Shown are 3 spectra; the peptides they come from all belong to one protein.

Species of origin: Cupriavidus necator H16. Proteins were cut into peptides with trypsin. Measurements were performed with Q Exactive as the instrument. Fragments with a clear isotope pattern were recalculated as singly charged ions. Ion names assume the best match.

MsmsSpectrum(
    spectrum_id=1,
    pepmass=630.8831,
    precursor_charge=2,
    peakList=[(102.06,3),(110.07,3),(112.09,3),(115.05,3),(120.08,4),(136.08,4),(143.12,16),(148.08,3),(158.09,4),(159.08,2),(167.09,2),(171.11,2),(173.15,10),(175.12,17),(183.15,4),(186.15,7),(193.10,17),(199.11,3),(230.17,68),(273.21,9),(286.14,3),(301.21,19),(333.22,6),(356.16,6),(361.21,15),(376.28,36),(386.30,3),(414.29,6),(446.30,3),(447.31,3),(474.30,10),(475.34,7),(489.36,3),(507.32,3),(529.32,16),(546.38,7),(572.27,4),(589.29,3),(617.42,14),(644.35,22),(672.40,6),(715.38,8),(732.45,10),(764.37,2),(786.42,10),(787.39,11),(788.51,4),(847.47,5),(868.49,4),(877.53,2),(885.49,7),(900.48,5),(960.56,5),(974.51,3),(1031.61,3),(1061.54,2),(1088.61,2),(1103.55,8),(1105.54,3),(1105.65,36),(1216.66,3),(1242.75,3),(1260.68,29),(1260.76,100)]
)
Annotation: {"cleaved tag": 230.17, "a1": 273.21, "b1": 301.21, "y1": 376.28, "a2": 386.30, "b2": 414.29, "y2": 475.34, "b3": 529.32, "y3": 546.38, "y4": 617.42, "b4": 644.35, "b5": 715.38, "y5": 732.45, "b6": 786.42, "y6": 847.47, "b7": 885.49, "y7": 960.56, "parent": 1260.76}
Putative peptide: [+229.1629]-ALDDAAVK[+229.1629] [99%]

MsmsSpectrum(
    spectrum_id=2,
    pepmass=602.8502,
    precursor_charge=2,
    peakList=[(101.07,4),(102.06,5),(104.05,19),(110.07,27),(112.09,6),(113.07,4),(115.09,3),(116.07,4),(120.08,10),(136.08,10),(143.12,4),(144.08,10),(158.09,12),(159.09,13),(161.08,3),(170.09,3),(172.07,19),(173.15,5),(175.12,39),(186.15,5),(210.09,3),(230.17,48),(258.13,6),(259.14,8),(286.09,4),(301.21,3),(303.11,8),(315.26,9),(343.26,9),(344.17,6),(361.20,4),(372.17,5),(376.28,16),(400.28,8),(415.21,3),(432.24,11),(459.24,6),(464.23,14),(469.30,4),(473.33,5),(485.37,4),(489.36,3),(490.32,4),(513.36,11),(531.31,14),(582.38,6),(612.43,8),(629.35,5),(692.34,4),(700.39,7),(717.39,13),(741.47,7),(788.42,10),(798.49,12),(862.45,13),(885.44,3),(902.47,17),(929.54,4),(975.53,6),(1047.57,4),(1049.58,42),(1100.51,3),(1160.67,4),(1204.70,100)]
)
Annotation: {"imm(E)": 102.06, "imm(M)": 104.05, "imm(R-NH3)": 112.09, "y1-NH3": 158.09, "y1": 175.12, "cleaved tag": 230.17, "y2-NH3": 259.14, "a1": 315.26, "b1": 343.26, "b2": 400.28, "y4": 464.23, "a3": 485.37, "b3": 513.36, "b4": 612.43, "y6": 692.34, "b5": 741.47, "b6": 798.49, "y8": 862.45, "b7": 929.54, "parent": 1204.70}
Putative peptide: [+229.1629]-LGIVEGMTR [99%]

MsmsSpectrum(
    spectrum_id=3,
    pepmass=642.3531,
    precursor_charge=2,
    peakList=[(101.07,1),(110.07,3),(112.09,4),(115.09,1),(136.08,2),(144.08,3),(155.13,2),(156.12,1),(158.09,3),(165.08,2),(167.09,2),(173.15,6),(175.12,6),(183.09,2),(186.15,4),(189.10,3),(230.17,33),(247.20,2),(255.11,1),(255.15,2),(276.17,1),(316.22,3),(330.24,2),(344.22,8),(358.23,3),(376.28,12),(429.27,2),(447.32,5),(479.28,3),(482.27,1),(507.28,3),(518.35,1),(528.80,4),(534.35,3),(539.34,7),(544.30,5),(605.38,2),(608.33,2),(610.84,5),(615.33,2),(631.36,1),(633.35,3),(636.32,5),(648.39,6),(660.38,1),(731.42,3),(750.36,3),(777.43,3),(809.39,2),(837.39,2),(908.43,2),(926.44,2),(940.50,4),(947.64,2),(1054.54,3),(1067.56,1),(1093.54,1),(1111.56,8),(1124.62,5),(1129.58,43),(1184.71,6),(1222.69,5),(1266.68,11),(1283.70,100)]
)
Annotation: {"imm(Y)": 136.08, "cleaved tag": 230.17, "a1": 316.22, "b1": 344.22, "y1": 376.28, "y2": 447.32, "a2": 479.28, "b2": 507.28, "y3": 534.35, "a3": 608.33, "y4-NH3": 631.36, "parent-H2O 2+": 633.35, "b3": 636.32, "y4": 648.39, "b4": 750.36, "y5": 777.43, "b5": 837.39, "b6": 908.43, "y6": 940.50, "parent": 1283.70}
Putative peptide: [+229.1629]-NYENSAK[+229.1629] [99%]

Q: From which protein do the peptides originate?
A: 3-hydroxyacyl-CoA dehydrogenase (H16_A1526, Q0KBG3).

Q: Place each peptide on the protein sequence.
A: LGIVEGMTR (30-38), ALDDAAVK (39-46), NYENSAK (338-344).

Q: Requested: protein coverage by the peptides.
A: 3% of the sequence (24 out of 693 residues).